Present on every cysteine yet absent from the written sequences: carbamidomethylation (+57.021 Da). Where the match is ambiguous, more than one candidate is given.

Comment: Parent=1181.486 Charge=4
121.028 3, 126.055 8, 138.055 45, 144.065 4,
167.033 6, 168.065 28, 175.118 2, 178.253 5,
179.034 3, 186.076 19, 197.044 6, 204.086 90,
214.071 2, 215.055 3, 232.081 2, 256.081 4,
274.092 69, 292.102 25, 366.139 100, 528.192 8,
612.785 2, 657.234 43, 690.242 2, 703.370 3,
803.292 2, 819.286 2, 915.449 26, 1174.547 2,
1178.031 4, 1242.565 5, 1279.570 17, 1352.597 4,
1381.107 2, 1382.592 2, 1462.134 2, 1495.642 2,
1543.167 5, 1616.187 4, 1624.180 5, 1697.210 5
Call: GLTFQQNASSM[Oxidation]CVPDQDTAIR, glycosylated (about 2368 Da of glycan, composition uncertain)
Confidence in the match: high, 90%
Marked peaks: HexNAc fragment oxonium 138.055 | HexNAc fragment oxonium 144.065 | HexNAc-2H2O oxonium 168.065 | y1 175.118 | HexNAc-H2O oxonium 186.076 | HexNAc oxonium 204.086 | NeuAc-H2O oxonium 274.092 | NeuAc oxonium 292.102 | HexHexNAc oxonium 366.139 | Hex2HexNAc oxonium 528.192 | HexHexNAcNeuAc oxonium 657.234 | y6 703.370 | y8 915.449 | y10 1174.547 | Y0²⁺ 1178.031 | Y1²⁺ 1279.570 | Y1+Fuc²⁺ 1352.597 | Y2²⁺ 1381.107 | Y3²⁺ 1462.134 | y13 1495.642 | Y4²⁺ 1543.167 | Y5²⁺ 1624.180

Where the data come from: Taxonomy: Homo sapiens. The sample: run type: pooled QC. The enzyme used for digestion was trypsin. Acquired on Orbitrap Fusion Lumos with HCD.